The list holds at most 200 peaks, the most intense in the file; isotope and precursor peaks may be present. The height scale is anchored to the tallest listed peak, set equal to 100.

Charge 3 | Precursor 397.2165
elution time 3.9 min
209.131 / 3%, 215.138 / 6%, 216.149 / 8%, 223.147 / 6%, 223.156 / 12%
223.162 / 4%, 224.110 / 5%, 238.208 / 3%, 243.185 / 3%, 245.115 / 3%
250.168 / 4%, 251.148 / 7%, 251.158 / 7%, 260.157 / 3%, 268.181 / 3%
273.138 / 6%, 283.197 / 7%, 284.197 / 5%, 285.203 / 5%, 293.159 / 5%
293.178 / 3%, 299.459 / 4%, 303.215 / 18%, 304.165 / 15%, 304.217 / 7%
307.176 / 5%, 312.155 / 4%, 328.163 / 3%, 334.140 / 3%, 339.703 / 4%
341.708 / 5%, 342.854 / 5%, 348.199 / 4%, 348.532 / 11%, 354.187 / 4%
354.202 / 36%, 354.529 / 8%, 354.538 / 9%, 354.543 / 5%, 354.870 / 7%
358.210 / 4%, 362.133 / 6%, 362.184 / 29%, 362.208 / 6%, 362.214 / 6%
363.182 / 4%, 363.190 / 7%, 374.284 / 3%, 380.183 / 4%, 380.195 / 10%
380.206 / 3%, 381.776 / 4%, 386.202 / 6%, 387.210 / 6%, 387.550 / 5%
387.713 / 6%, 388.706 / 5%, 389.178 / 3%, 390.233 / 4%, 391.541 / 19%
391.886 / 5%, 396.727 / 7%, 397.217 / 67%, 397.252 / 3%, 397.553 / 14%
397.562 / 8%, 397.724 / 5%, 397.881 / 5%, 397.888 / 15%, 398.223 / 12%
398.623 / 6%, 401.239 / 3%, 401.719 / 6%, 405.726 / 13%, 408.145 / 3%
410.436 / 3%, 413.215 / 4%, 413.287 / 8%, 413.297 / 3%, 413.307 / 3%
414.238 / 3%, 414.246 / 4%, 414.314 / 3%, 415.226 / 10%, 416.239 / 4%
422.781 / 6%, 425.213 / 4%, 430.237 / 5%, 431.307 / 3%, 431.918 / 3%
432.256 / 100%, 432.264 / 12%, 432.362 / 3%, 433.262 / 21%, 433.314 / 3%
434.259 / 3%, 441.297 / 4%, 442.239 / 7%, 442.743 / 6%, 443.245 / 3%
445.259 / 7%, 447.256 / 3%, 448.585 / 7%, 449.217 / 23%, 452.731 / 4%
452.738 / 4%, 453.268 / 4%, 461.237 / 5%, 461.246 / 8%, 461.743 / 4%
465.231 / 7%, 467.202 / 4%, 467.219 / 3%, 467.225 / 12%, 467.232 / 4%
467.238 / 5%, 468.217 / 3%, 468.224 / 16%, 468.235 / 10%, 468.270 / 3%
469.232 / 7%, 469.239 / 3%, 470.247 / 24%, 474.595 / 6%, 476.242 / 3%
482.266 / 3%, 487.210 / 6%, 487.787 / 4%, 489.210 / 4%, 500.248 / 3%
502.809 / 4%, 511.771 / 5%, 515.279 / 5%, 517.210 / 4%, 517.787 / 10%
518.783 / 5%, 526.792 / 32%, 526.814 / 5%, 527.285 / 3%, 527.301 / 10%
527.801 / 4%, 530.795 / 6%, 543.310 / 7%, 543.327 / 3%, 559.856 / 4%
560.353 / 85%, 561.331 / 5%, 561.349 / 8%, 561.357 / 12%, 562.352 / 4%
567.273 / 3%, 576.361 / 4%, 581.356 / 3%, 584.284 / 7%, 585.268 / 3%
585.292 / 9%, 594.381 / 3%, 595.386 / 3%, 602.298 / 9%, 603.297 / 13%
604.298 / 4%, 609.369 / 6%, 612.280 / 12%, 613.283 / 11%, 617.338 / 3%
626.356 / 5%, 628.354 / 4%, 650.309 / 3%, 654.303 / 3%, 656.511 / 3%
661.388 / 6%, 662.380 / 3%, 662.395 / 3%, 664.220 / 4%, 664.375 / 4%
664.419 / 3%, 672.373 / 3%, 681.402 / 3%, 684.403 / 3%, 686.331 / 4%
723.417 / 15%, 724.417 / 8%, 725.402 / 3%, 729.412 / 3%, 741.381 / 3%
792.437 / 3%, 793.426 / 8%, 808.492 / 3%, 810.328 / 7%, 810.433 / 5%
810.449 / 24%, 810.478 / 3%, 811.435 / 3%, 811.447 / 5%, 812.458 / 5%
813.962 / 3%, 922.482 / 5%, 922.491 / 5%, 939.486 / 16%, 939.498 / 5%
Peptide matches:
1. HLESYKKRE, 99%
PTMs: none
Chemical formula: C52H84N16O16
Theoretical neutral mass: 1188.6251 Da
Bonds covered: 7 of 8
Protein match: Cytochrome c oxidase subunit 8A, mitochondrial (Cox8a, Q64445)
Taxon: Mus musculus
Measured neutral mass: 1188.628 Da
Residues whose order the peaks leave open: R8-E9
Fragment ions: 223.156 (a2) | 251.148 (b2) | 285.203 (internal-KR) | 304.165 (y2) | 362.184 (b3-H2O) | 362.208 (y5++) | 380.195 (b3) | 391.541 (precursor-NH3+++) | 397.217 (precursor+++) | 397.553 (precursor+++ isotope) | 405.726 (y6++) | 413.297 (internal-KKR) | 414.246 (y3-H2O) | 415.226 (y3-NH3) | 432.256 (y3) | 433.262 (y3 isotope) | 449.217 (b4-H2O) | 461.246 (y7-H2O++) | 461.743 (y7-H2O++ isotope) | 467.225 (b4) | 470.247 (y7++) | 517.787 (y8-H2O++) | 526.792 (y8++) | 543.327 (y4-NH3) | 560.353 (y4) | 561.357 (y4 isotope) | 576.361 (internal-YKKR) | 612.280 (b5-H2O) | 723.417 (y5) | 724.417 (y5 isotope) | 792.437 (y6-H2O) | 793.426 (y6-NH3) | 810.449 (y6) | 811.447 (y6 isotope) | 939.486 (y7)

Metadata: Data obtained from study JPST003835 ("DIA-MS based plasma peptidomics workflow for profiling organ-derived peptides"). The sample derives from Mus musculus. Recorded for this sample: material: liver; extract: endogenous peptide extract. Digestion: none; peptides measured without protease treatment. MS/MS acquired on timsTOF HT.